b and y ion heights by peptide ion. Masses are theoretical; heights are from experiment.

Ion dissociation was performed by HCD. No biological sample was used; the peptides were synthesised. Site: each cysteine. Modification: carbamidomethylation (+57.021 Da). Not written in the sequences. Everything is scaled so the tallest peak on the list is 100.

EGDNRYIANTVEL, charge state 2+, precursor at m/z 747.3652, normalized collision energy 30
  132.102,18 y1
  261.145,31 y2
  360.213,8 y3
  424.698,6 b7++
  460.217,10 b8++
  517.239,33 b9++
  567.762,100 b10++
  572.242,10 b5
  575.304,8 y5
  735.306,20 b6
  848.390,75 b7
  919.427,71 b8
  1033.470,57 b9
  1134.517,69 b10
  1233.586,86 b11
  1362.628,10 b12

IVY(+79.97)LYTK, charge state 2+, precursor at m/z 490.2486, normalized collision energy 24
  147.113,3 y1
  213.160,23 b2
  248.160,4 y2
  411.224,4 y3
  433.707,9 y6++
  456.189,6 b3
  524.308,5 y4
  569.273,2 b4
  732.337,1 b5
  767.338,100 y5
  866.406,45 y6

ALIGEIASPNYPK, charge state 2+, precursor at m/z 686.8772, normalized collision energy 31
  147.113,26 y1
  185.128,54 b2
  244.166,41 y2
  298.213,16 b3
  353.182,4 y6++
  355.234,7 b4
  407.229,9 y3
  484.277,25 b5
  521.272,3 y4
  618.325,41 y5
  705.357,47 y6
  776.394,87 y7
  889.478,46 y8
  1018.520,16 y9
  1075.542,100 y10
  1188.626,21 y11

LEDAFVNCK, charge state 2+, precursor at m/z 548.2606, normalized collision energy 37
  147.113,7 y1
  243.134,45 b2
  307.143,84 y2
  358.161,29 b3
  421.186,100 y3
  429.198,2 b4
  520.255,53 y4
  667.323,34 y5
  738.360,25 y6
  853.387,46 y7
  982.430,16 y8

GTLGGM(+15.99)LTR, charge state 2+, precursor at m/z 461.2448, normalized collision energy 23
  159.076,11 b2
  175.119,4 y1
  272.160,2 b3
  276.167,5 y2
  297.157,2 y5++
  325.668,2 y6++
  329.182,6 b4
  382.210,93 y7++
  389.251,4 y3
  432.734,5 y8++
  536.286,4 y4
  593.308,21 y5
  646.323,2 b7
  650.329,100 y6
  763.413,31 y7

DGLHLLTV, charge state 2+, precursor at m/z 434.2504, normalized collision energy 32
  110.071,17 imm. H
  118.086,69 y1
  173.056,3 b2
  219.134,52 y2
  268.645,5 b5++
  375.711,5 b7++
  423.199,64 b4
  536.283,100 b5
  649.367,55 b6
  750.414,17 b7

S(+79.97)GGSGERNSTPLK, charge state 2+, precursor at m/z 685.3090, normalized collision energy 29
  147.113,48 y1
  260.197,7 y2
  357.250,100 y3
  458.297,9 y4
  501.272,8 y9++
  544.788,10 y10++
  573.299,30 y11++
  601.810,90 y12++
  815.473,5 y7
  912.321,8 b9
  1013.368,25 b10
  1223.505,31 b12